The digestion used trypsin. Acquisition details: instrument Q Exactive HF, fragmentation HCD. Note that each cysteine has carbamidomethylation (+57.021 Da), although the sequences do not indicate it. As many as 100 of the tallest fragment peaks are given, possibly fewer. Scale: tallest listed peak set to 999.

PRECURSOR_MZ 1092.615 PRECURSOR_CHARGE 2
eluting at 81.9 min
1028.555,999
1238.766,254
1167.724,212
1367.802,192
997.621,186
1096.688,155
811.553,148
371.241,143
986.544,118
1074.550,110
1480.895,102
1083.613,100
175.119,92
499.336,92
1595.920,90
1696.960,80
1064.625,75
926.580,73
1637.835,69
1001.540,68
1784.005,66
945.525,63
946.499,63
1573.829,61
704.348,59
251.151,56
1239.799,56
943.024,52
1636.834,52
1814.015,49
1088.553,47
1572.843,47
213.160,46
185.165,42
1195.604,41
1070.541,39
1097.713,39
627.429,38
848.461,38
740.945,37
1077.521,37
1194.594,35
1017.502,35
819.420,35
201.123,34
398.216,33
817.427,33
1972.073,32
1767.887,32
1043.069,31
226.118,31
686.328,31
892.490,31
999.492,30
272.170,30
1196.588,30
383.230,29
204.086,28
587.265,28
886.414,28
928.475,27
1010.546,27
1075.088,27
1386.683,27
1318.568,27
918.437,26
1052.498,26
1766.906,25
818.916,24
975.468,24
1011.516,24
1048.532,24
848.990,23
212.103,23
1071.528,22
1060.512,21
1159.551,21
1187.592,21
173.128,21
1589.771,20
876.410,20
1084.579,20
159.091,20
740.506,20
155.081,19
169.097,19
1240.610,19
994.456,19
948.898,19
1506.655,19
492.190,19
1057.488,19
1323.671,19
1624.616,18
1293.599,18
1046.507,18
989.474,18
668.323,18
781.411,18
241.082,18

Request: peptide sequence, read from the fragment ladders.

For the precursor at m/z 1092.615 in charge state 2+, the neutral mass is 2183.215 Da.

Stepping through the y ions from the C-terminus, beginning from water plus a proton (19.018):
y1 175.119: +156.101 = R
y3 371.241: +196.122 = a mass that would fit P + V
y4 499.336: +128.095 = K
y5 627.429: +128.093 = K
y6 740.506: +113.077 = L/I
y7 811.553: +71.047 = A
y8 926.580: +115.027 = D
y9 997.621: +71.041 = A
y10 1096.688: +99.067 = V
y11 1167.724: +71.036 = A
y12 1238.766: +71.042 = A
y13 1367.802: +129.036 = E
y14 1480.895: +113.093 = L/I
y15 1595.920: +115.025 = D
y16 1696.960: +101.040 = T
y17 1784.005: +87.045 = S
y19 1972.073: +188.068 = a mass that would fit G + M, or S + T
Remaining mass between the last y ion and MH+: 212.15 = a mass that would fit L/I + V

b ions read from the N-terminal end; the starting point is a proton (1.007):
b2 213.160: +212.153 = a mass that would fit L/I + V
b ion 704.348: +491.188 = a gap (residues unknown)
b ion 817.427: +113.079 = L/I
b ion 1017.502: +200.075 = a mass that would fit A + E
b ion 1088.553: +71.051 = A
b ion 1814.015: +725.462 = a gap (residues unknown)
From the final b ion to the full peptide (MH+, water subtracted): 352.20 = a gap (residues unknown)

These singly charged ions give only part of the sequence: [212.153][188.068]STDLEAAVADALKK[196.122]R. Any L could be I.

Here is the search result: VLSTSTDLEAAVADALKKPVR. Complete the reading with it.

VL weighs 212.152, for the gap of 212.153.
ST weighs 188.080, for the gap of 188.068.
PV weighs 196.121, for the gap of 196.122.
The whole peptide comes to 2183.216 Da, against 2183.215 measured.

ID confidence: 99%
Peak labels: internal LS-CO (173.128), y1 (175.119), a2 (185.165), internal LS (201.123), b2 (213.160), y3 (371.241), b4-H2O (383.230), y4 (499.336), y5 (627.429), b7-H2O (686.328), b7 (704.348), y6 (740.506), y14++ (740.945), y7 (811.553), b8 (817.427), y16++ (848.990), y17++ (892.490), y8 (926.580), b9-H2O (928.475), y18++ (943.024), y19++ (986.544), y9 (997.621), b10-H2O (999.492), b10 (1017.502), y20++ (1043.069), b11-H2O (1070.541), prec-H2O++ (1083.613), b11 (1088.553), y10 (1096.688), y11 (1167.724), y12 (1238.766), y13 (1367.802), y14 (1480.895), y15 (1595.920), y16 (1696.960), y17 (1784.005), b18 (1814.015), y19 (1972.073)